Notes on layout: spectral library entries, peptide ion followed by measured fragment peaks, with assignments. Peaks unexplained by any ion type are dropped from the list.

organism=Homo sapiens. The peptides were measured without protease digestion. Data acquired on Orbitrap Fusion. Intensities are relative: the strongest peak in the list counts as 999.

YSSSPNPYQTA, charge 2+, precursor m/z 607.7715
136.08 671 imm Y
173.09 90 y2-H2O
191.10 667 y2
212.10 302 int PN
223.11 165 a2
233.09 114 b2-H2O
233.13 277 int PY-CO
251.10 165 b2
261.12 114 int PY
292.13 102 int YQ
301.15 200 y3-H2O
319.16 203 y3
389.18 200 int PYQ
407.16 133 b4-H2O
425.17 170 b4
561.27 146 y5-H2O
579.28 486 y5
636.26 799 b6
675.31 96 y6-H2O
733.31 178 b7
772.36 156 y7-H2O
790.37 423 y7
896.38 293 b8
1024.44 801 b9
1125.49 999 b10
Estimated confidence: 99%

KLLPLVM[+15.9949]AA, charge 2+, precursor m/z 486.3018
84.08 278 imm K-NH3
86.10 106 imm L/I
161.09 254 y2
183.15 99 int LP-CO
191.09 71 int M[+15.9949]A-CO
211.14 167 int LP
219.08 67 int M[+15.9949]A
242.19 46 b2
244.13 39 y3-CH4SO
247.11 48 int VM[+15.9949]
308.13 236 y3
310.21 120 int PLV
327.28 36 a3
337.26 136 b3-H2O
355.27 604 b3
407.20 63 y4
452.32 45 b4
457.25 125 int PLVM[+15.9949]
528.29 59 int PLVM[+15.9949]A
537.41 40 a5
553.34 82 y6-CH4SO
565.41 327 b5
617.33 851 y6
636.48 55 a6
664.48 776 b6
730.42 64 y7
747.51 79 b7-CH4SO
811.51 999 b7
882.55 438 b8
Estimated confidence: 99%

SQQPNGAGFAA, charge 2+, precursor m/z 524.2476
84.04 134 imm Q-NH3
101.07 159 imm Q
120.08 879 imm F
161.09 431 y2
177.10 102 int GF-CO
205.10 71 int GF
212.10 62 int PN
216.10 283 b2
269.12 70 int PNG
340.16 80 int QPN
344.16 278 b3
365.18 99 y4
493.24 68 y6
612.28 99 b6
666.29 75 b7-NH3
683.31 301 b7
704.34 452 y8
722.32 120 b8-H2O
723.31 132 b8-NH3
740.33 383 b8
869.39 70 b9-H2O
870.38 142 b9-NH3
887.40 999 b9
958.44 711 b10
Estimated confidence: 99%